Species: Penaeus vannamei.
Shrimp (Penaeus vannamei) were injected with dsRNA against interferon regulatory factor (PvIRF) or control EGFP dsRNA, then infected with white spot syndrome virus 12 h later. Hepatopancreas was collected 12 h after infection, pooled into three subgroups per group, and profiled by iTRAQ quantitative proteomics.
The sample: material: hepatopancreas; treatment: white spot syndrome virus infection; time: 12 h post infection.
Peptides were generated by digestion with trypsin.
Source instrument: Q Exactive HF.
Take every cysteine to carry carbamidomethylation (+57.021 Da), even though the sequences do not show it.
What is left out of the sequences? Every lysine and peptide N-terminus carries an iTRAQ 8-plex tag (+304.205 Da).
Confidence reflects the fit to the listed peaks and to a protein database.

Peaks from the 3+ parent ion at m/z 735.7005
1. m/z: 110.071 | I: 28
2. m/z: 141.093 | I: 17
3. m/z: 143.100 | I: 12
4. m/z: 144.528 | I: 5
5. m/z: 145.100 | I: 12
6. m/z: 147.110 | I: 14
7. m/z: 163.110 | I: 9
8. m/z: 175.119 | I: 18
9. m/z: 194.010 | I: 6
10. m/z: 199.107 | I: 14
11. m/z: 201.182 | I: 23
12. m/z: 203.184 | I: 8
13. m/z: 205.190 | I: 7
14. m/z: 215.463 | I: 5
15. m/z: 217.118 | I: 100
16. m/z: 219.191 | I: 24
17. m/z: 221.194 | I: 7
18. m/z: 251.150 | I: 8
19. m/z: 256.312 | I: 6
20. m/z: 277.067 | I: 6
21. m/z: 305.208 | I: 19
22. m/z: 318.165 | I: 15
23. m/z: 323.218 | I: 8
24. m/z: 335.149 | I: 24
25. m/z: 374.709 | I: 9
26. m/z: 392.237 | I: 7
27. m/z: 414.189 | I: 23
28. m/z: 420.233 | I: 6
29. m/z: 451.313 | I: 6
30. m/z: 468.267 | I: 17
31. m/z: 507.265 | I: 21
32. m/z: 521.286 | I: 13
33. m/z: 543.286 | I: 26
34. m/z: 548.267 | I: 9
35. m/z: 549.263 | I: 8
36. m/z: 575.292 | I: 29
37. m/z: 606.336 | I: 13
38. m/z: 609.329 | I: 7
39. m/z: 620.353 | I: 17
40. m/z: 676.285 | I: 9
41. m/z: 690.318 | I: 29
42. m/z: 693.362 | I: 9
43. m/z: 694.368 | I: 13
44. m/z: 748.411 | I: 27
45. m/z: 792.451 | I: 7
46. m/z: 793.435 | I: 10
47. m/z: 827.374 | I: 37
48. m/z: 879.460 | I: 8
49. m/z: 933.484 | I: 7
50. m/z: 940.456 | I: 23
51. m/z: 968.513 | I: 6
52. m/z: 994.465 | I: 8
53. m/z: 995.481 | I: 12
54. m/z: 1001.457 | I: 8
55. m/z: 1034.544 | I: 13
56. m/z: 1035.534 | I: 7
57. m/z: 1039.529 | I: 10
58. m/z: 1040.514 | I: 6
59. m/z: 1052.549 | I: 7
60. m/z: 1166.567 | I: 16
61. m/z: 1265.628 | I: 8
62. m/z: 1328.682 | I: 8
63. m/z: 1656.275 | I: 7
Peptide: SEVQMDTAVIHDNTQGR
ID confidence: high, 99%
Calculated mass: 2204.0798 Da
Precursor error: -0.1 ppm
Matched intensity: 33%
Protein match: Putative basement membrane-specific heparan sulfate proteoglycan core protein-like (C7M84_024879, A0A423TZT5)
Precursor neutral mass: 2204.080 Da
Peak assignments: 175.119 is y1, 575.292 is y5, 690.318 is y6, 827.374 is y7, 414.189 is y7^2+, 940.456 is y8, 1039.529 is y9, 392.237 is b1, 521.286 is b2, 620.353 is b3, 748.411 is b4, 879.460 is b5, 994.465 is b6, 1166.567 is b8, 1265.628 is b9, 110.071 is imm(H)